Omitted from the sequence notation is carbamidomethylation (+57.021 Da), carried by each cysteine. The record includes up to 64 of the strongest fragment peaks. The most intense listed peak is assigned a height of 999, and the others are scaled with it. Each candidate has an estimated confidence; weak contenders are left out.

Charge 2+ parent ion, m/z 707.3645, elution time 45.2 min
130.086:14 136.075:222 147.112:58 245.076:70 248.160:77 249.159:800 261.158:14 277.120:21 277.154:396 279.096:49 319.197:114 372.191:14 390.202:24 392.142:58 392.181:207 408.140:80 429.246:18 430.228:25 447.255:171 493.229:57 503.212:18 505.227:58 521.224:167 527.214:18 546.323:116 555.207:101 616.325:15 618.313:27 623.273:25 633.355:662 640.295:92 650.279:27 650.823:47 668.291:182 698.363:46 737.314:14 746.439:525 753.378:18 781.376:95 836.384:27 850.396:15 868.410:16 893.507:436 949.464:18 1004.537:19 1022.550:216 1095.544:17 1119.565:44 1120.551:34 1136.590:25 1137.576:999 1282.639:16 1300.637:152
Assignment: IYN(deam)EFISVQATK
Posterior probability: 99%
Calculated monoisotopic mass: 1412.7187 Da
Precursor mass error: -3.0 ppm
Intensity explained: 98%
Bonds covered: 11 of 11
Taxon: Homo sapiens
Precursor neutral mass: 1412.714 Da
Annotated peaks:
130.086 14 y1-NH3
136.075 222 Y immonium
147.112 58 y1
245.076 70 int. N(deam)E
248.160 77 y2
249.159 800 a2
261.158 14 int. FI
277.120 21 int. EF
277.154 396 b2
279.096 49 int. YN(deam)
319.197 114 y3
372.191 14 int. EFI-H2O
390.202 24 int. EFI
392.142 58 int. N(deam)EF
392.181 207 b3
408.140 80 int. YN(deam)E
429.246 18 y4-H2O
430.228 25 y4-NH3
447.255 171 y4
493.229 57 a4
503.212 18 b4-H2O
505.227 58 int. N(deam)EFI
521.224 167 b4
527.214 18 unassigned
546.323 116 y5
555.207 101 int. YN(deam)EF
616.325 15 y6-NH3
618.313 27 unassigned
623.273 25 unassigned
633.355 662 y6
640.295 92 a5
650.279 27 b5-H2O
650.823 47 y11^2
668.291 182 b5
698.363 46 p-H2O^2
737.314 14 unassigned
746.439 525 y7
753.378 18 a6
781.376 95 b6
836.384 27 unassigned
850.396 15 b7-H2O
868.410 16 b7
893.507 436 y8
949.464 18 b8-H2O
1004.537 19 y9-H2O
1022.550 216 y9
1095.544 17 b9
1119.565 44 y10-H2O
1120.551 34 y10-NH3
1136.590 25 unassigned
1137.576 999 y10
1282.639 16 y11-H2O
1300.637 152 y11

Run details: Source organism: Homo sapiens. Proteins were proteolysed with trypsin. Spectra were acquired by HCD fragmentation.